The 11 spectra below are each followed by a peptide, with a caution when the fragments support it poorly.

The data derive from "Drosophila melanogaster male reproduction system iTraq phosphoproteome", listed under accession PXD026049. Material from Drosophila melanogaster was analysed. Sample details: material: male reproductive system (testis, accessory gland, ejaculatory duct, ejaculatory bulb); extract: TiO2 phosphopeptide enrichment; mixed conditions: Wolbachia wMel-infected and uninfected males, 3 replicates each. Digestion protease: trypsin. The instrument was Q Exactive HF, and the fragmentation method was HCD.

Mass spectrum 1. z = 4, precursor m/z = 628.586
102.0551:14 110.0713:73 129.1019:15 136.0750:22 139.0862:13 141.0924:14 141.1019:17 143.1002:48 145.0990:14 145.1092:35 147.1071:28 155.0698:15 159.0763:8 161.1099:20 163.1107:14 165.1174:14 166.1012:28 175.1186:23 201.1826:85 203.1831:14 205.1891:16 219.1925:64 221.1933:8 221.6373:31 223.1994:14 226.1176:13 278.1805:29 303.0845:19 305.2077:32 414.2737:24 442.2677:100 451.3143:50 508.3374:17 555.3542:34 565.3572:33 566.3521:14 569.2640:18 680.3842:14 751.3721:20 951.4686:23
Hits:
1) (+304.21)-HIIIS(+79.97)PERADPFADGGK(+304.21) | 0.90
Bonds covered: 6 of 16
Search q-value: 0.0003
Observed mass: 2510.315 Da
Ions assigned: 451.3143: y1 +K(+304.21), 508.3374: y2 +G, 565.3572: y3 +G, 680.3842: y4 +D, 442.2677: b1 +(+304.21)-H, 221.6373: b1(2+), 555.3542: b2 +I, 278.1805: b2(2+), 414.2737: a1, 569.2640: PERAD internal, 102.0551: imm(E), 110.0713: imm(H)

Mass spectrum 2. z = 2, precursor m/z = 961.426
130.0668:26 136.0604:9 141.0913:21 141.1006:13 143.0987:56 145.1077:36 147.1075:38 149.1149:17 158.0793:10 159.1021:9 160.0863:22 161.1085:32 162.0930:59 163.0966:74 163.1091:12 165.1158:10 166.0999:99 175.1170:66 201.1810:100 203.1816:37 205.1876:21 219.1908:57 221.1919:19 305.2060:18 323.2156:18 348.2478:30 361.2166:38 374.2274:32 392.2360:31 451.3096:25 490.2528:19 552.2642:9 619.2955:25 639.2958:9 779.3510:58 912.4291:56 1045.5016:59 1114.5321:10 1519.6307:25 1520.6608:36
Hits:
1) (+304.21)-SC(+57.02)SAS(+79.97)PVTEEESVR | 0.98
Bonds covered: 8 of 13
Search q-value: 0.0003
Observed mass: 1920.837 Da
Ions assigned: 175.1170: y1 +R, 361.2166: y3 +SV, 490.2528: y4 +E, 619.2955: y5 +E, 1045.5016: y9, 392.2360: b1 +(+304.21)-S, 552.2642: b2 +C(+57.02), 639.2958: b3 +S, 1114.5321: y10-H3PO4, 779.3510: b5-H3PO4, 912.4291: precursor-H3PO4(2+), 305.2060: whole tag

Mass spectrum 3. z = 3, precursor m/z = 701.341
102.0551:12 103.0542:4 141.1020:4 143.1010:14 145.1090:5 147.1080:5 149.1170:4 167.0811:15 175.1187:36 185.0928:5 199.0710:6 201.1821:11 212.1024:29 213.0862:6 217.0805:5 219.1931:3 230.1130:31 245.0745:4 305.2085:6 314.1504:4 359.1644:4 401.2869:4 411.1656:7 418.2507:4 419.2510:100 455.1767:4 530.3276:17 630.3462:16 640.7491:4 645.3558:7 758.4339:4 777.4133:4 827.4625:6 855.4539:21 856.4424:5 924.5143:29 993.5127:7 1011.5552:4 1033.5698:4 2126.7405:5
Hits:
1) (+304.21)-NPNFSESPS(+79.97)LDELLR | 0.85
2) (+304.21)-NPNFSES(+79.97)PSLDELLR | 0.10
Bonds covered: 9 of 14
Observed mass: 2101.001 Da
Ions assigned (best match): 175.1187: y1 +R, 401.2869: y3 +LL, 530.3276: y4 +E, 645.3558: y5 +D, 758.4339: y6 +L, 419.2510: b1 +(+304.21)-N, 630.3462: b3 +PN, 777.4133: b4 +F, 993.5127: b6 +SE, 827.4625: y7-H3PO4, 924.5143: y8-H3PO4, 1011.5552: y9-H3PO4, 167.0811: SP-H2O internal, 185.0928: SP internal, 199.0710: SE-H2O internal, 212.1024: PN internal, 217.0805: SE internal, 245.0745: DE internal, 102.0551: imm(E)

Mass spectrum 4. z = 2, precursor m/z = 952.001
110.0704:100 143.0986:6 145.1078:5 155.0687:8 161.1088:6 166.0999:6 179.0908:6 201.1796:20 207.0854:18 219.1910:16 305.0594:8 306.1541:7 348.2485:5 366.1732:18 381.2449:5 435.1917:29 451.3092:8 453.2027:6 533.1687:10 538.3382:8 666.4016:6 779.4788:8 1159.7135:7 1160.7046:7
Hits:
1) (+42.01)-SVHS(+79.97)PNPGLILQSK(+304.21) | 0.90
Bonds covered: 7 of 13
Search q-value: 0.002
Observed mass: 1901.987 Da
Ions assigned: 451.3092: y1 +K(+304.21), 538.3382: y2 +S, 666.4016: y3 +Q, 779.4788: y4 +L, 1159.7135: y8, 366.1732: b3 +(+42.01)-SVH, 533.1687: b4 +S(+79.97), 435.1917: b4-H3PO4, 305.0594: HS(+79.97) internal, 381.2449: PGLI internal, 110.0704: imm(H)

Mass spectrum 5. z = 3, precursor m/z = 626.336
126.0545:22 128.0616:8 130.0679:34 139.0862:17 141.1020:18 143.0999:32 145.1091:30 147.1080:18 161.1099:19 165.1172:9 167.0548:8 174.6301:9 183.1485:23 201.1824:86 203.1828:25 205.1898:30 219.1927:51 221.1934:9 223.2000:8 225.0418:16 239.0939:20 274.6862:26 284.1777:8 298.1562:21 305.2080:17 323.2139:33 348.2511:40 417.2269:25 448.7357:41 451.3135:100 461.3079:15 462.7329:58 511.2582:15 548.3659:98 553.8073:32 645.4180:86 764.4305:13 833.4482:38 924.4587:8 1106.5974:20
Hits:
1) (+304.21)-RAYS(+79.97)C(+57.02)PLPPK(+304.21) | 0.99
Bonds covered: 4 of 9
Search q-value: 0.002
Observed mass: 1875.986 Da
Ions assigned: 451.3135: y1 +K(+304.21), 548.3659: y2 +P, 274.6862: y2(2+), 645.4180: y3 +P, 323.2139: y3(2+), 461.3079: b1 +(+304.21)-R, 764.4305: b4-H3PO4, 924.4587: b5-H3PO4, 462.7329: b5-H3PO4(2+), 511.2582: b6-H3PO4(2+), 305.2080: whole tag

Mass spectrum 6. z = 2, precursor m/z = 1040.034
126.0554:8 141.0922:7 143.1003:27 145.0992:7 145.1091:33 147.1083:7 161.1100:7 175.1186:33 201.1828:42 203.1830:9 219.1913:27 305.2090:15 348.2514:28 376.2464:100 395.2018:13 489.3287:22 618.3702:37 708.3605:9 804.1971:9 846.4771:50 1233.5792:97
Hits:
1) (+304.21)-ALELDPNNAEAIEGYR | 0.90
Bonds covered: 7 of 15
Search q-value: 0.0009
Observed mass: 2078.053 Da
Ions assigned: 175.1186: y1 +R, 395.2018: y3 +GY, 708.3605: y6 +AIE, 1233.5792: y11, 376.2464: b1 +(+304.21)-A, 489.3287: b2 +L, 618.3702: b3 +E, 846.4771: b5 +LD, 348.2514: a1, 305.2090: whole tag

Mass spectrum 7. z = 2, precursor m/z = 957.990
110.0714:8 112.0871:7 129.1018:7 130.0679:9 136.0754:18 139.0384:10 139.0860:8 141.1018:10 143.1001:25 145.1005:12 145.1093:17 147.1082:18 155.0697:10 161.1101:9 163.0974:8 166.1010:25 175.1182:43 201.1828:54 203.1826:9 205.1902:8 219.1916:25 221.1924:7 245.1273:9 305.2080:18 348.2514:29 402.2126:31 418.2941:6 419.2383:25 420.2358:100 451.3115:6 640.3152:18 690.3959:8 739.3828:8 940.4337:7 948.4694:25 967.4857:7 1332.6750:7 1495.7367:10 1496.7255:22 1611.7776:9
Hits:
1) (+304.21)-DYGVLDEETGIPFR | 0.99
Bonds covered: 8 of 13
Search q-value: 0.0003
Observed mass: 1913.965 Da
Ions assigned: 175.1182: y1 +R, 419.2383: y3 +PF, 690.3959: y6 +TGI, 948.4694: y8 +EE, 1332.6750: y12, 1495.7367: y13 +Y, 420.2358: b1 +(+304.21)-D, 640.3152: b3 +YG, 739.3828: b4 +V, 967.4857: b6 +LD, 1496.7255: b11, 402.2126: y3-NH3, 245.1273: PF internal, 112.0871: imm(R-NH3), 136.0754: imm(Y), 305.2080: whole tag

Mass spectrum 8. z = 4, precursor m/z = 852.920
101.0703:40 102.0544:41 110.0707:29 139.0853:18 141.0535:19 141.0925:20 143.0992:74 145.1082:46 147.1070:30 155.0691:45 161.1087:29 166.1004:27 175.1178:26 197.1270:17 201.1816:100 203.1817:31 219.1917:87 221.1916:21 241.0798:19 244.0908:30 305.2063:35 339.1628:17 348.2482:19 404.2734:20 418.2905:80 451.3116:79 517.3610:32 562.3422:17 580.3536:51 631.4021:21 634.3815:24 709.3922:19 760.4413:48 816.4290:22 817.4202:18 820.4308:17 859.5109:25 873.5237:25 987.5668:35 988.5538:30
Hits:
1) (+304.21)-LVNEVQPPLHLES(+79.97)EEETQDQEEK(+304.21) | 0.55
2) (+304.21)-LVNEVQPPLHLESEEET(+79.97)QDQEEK(+304.21) | 0.35
Observed mass: 3407.651 Da
Ions assigned (best match): 451.3116: y1 +K(+304.21), 580.3536: y2 +E, 709.3922: y3 +E, 418.2905: b1 +(+304.21)-L, 517.3610: b2 +V, 631.4021: b3 +N, 760.4413: b4 +E, 859.5109: b5 +V, 987.5668: b6 +Q, 562.3422: y2-H2O, 820.4308: y4-NH3, 101.0703: imm(Q), 102.0544: imm(E), 110.0707: imm(H), 305.2063: whole tag

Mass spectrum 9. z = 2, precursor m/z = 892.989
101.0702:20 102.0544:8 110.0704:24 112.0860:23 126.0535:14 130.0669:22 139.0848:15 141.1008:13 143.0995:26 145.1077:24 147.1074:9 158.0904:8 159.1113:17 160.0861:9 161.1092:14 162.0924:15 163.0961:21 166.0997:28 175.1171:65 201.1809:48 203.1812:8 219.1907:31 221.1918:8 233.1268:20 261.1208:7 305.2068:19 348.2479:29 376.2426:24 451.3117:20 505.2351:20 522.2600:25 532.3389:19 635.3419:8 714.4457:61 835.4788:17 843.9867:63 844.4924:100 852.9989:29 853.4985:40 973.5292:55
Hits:
1) (+304.21)-ARLS(+79.97)PLQLPYSR | 0.90
Bonds covered: 6 of 11
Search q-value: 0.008
Observed mass: 1783.963 Da
Ions assigned: 175.1171: y1 +R, 522.2600: y4 +PYS, 635.3419: y5 +L, 973.5292: y8 +PLQ, 376.2426: b1 +(+304.21)-A, 532.3389: b2 +R, 158.0904: y1-NH3, 505.2351: y4-NH3, 714.4457: b4-H3PO4, 348.2479: a1, 843.9867: precursor-H3PO4(2+), 101.0702: imm(Q), 112.0860: imm(R-NH3), 305.2068: whole tag, 844.4924: precursor-H3PO4(2+) 13C

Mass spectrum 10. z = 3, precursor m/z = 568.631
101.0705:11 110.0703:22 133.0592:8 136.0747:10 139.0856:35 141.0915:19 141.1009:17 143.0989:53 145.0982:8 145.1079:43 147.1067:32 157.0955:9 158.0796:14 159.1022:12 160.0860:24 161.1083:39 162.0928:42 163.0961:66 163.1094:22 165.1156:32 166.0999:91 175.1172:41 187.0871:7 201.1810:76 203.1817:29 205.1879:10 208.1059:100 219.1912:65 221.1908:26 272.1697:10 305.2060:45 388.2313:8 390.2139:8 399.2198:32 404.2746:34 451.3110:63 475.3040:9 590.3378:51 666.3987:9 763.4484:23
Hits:
1) (+304.21)-VADSS(+79.97)PPSQK(+304.21) | 0.75
2) (+304.21)-VADS(+79.97)SPPSQK(+304.21) | 0.10
Observed mass: 1702.871 Da
Ions assigned (best match): 451.3110: y1 +K(+304.21), 666.3987: y3 +SQ, 763.4484: y4 +P, 404.2746: b1 +(+304.21)-V, 590.3378: b3 +AD, 101.0705: imm(Q), 305.2060: whole tag

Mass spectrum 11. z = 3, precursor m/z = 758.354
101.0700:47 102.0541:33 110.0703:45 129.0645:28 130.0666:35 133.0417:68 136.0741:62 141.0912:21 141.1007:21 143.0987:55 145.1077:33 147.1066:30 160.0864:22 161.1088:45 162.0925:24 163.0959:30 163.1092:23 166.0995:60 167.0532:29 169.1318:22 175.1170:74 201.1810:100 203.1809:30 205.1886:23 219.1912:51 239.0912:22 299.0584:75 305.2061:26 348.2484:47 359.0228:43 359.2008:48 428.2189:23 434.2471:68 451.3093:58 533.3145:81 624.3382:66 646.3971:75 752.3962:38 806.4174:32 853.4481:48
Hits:
1) (+304.21)-EVLC(+57.02)EQC(+57.02)VTGAPVS(+79.97)PSR | 0.95
Bonds covered: 6 of 16
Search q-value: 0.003
Observed mass: 2272.040 Da
Ions assigned: 175.1170: y1 +R, 359.2008: y3 +PS, 434.2471: b1 +(+304.21)-E, 533.3145: b2 +V, 646.3971: b3 +L, 806.4174: b4 +C(+57.02), 428.2189: y4-H3PO4, 624.3382: y6-H3PO4, 752.3962: y8-H3PO4, 853.4481: y9-H3PO4, 101.0700: imm(Q), 102.0541: imm(E), 133.0417: imm(C(cam)), 305.2061: whole tag